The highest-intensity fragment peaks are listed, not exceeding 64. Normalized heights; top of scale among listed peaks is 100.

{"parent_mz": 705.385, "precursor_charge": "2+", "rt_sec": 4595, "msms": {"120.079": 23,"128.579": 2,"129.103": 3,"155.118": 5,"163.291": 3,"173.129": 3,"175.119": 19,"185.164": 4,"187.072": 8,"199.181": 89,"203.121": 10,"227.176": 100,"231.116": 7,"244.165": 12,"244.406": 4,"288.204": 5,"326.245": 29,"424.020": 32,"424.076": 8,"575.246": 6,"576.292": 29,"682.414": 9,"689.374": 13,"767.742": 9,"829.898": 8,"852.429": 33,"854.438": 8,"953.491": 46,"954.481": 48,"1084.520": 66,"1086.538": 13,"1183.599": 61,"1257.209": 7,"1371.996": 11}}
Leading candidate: LIVMTYLC(+57.02)QIR
Probability: 99%
Backbone bonds with an ion: 8 of 10
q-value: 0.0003
Neutral mass: 1408.755 Da
Annotation: y1 = 175.119, y2 = 288.204, y4 = 576.292, y5 = 689.374, y6 = 852.429, y7 = 953.491, y8 = 1084.520, y9 = 1183.599, b2 = 227.176, b3 = 326.245, a2 = 199.181, int VM-CO = 203.121, int VM = 231.116

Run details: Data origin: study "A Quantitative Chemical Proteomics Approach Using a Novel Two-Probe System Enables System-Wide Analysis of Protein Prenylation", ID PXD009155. The study's record names Homo sapiens and Mus musculus. Enzymatic digestion was performed using trypsin. Acquired on Q Exactive.